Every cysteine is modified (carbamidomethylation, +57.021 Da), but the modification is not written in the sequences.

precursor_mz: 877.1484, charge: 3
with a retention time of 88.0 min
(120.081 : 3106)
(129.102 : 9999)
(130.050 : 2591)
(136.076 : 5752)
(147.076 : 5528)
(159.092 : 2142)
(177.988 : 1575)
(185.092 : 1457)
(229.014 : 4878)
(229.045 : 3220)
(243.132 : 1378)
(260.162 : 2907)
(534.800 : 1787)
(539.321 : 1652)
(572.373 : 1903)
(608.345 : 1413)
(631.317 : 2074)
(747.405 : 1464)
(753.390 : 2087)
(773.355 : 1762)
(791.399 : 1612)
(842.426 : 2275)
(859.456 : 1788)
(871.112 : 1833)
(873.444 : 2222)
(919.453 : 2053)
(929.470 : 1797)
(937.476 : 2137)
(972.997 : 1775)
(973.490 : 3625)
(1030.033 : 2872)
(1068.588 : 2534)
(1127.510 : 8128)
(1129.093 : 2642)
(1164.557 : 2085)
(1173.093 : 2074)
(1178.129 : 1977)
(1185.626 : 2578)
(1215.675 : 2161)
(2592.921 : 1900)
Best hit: KTVKGPDGLTAFEATDNQAIKALLQ
Confidence: fairly high, 90%
Other candidates: -
Modifications: none
Mass error: +4.2 ppm
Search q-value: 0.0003
Protein: Myotrophin (MTPN, P58546)
Residues: 94-118
Taxon: Homo sapiens
Observed mass: 2628.423 Da
What each peak is:
ion	m/z
immonium F	120.081
y(1)-NH3	130.050
y(1)	147.076
y(2)-NH3	243.132
y(2)	260.162
b(11)++	534.800
y(5)	572.373
b(12)++	608.345
b(17)++	873.444
b(18)++	937.476
b(19)++	972.997
b(19)++ isotope	973.490
b(11)	1068.588
b(22)++	1129.093
b(23)++	1185.626
b(12)	1215.675

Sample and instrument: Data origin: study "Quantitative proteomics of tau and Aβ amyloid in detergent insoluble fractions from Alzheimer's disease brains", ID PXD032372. Organism: Homo sapiens. Conditions of this sample: material: frontal cortex; clinical group: Alzheimer's disease. Digestion enzyme: Lys-N. These are HCD spectra acquired on Orbitrap Eclipse.